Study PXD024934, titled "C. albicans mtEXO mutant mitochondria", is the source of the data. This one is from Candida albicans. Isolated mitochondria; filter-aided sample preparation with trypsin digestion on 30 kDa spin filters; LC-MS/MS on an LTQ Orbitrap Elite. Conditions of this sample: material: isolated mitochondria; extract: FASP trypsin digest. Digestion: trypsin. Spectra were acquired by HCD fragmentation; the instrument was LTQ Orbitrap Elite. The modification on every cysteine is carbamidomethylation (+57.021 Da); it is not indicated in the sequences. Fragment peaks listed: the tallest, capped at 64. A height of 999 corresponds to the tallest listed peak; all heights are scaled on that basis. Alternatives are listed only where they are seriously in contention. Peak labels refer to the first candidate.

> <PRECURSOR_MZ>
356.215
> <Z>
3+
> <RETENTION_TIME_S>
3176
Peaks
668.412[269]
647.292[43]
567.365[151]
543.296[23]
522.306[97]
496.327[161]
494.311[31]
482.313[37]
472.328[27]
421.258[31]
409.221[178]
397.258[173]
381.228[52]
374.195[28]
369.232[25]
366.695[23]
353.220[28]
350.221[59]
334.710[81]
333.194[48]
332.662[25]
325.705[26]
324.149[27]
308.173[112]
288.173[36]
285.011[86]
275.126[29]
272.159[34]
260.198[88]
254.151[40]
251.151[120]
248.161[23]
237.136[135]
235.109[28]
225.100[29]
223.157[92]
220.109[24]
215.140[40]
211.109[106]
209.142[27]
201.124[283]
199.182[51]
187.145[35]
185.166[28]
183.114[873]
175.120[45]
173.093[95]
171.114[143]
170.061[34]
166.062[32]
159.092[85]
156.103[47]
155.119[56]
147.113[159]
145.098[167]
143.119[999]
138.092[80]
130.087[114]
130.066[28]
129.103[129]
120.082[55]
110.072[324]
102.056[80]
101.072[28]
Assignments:
ion	m/z
y1	147.113
y2	260.198
y3	397.258
y4	496.327
y5	567.365
y6	668.412
y6 2+	334.710
y1-H2O	129.103
y1-NH3	130.087
y6-H2O 2+	325.705
b2-H2O	211.109
a1	102.056
a2	201.124
AVH internal	308.173
VHI internal	350.221
TAVH internal	409.221
AVHI internal	421.258
H immonium	110.072
Interpretation: EVGITAVHIK 99%
Modifications: none; Theoretical neutral mass: 1065.6182 Da; Protein match: Small ribosomal subunit protein uS11 (RPS14B, A0A1D8PDT3); Position in protein: 68-77; Precursor neutral mass: 1065.623 Da